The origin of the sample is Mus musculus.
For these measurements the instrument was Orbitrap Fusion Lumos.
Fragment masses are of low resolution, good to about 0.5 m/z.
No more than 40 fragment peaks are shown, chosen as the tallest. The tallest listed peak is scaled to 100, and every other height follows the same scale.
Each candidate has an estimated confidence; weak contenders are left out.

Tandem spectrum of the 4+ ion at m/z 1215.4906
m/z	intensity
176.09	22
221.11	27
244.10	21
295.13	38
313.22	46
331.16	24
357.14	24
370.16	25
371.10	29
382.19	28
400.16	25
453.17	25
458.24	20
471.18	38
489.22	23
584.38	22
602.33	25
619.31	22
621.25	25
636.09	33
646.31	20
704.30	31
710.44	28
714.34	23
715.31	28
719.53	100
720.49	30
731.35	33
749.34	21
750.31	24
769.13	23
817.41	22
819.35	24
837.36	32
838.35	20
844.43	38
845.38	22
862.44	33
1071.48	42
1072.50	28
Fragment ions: none made
Call: no peptide assigned
Precursor neutral mass: 4857.933 Da